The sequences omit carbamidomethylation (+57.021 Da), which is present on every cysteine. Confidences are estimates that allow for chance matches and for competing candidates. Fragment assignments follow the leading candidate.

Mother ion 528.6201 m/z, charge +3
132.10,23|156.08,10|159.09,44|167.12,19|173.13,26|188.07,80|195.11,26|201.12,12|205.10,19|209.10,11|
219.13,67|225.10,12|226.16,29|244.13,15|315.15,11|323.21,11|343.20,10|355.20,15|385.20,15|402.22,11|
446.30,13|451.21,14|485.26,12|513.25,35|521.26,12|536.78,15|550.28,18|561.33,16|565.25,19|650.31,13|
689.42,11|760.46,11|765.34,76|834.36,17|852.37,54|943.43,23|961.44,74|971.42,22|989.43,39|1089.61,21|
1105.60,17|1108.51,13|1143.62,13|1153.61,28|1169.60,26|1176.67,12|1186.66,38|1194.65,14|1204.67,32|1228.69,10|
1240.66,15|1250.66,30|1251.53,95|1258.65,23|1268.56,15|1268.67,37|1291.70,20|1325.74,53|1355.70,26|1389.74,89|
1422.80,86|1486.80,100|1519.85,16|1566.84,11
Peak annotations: 132.10: y(1), 219.13: y(2), 446.30: y(4), 561.33: y(5), 689.42: y(6), 760.46: y(7), 1389.74: y(12), 1486.80: y(13), 195.11: b(2), 201.12: y(2)-H2O, 1228.69: y(11)-CH4SO, 1325.74: y(12)-CH4SO, 1422.80: y(13)-CH4SO, 167.12: a(2), 323.21: internal PPK, 343.20: internal DKV, 355.20: internal PKE
Top candidate: PPPKEQM[Oxidation]AKDKVSL 99%
Theoretical neutral mass: 1582.8389 Da
Matched intensity: 32%
Backbone bonds with an ion: 8 of 13
Observed mass: 1582.838 Da
Cleavage: one end was not made by the enzyme
Order not fixed by the main ion series: P3-M7, K11-V12

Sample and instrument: Biological source: Caenorhabditis elegans. Experimental condition: strain: syp-4::ha(ie29); gfp::cosa-1(meIs8); genotype: HA-tagged SYP-4, GFP-tagged COSA-1; material: meiotic nuclei from germline; time: young adult (48 hours after L1); medium: peptone-enriched nematode growth medium with E. coli OP50; treatment: bait: anti-HA antibody (SYP-4::HA); extract: anti-HA immunoprecipitation, in-gel digestion. For digestion, chymotrypsin was used.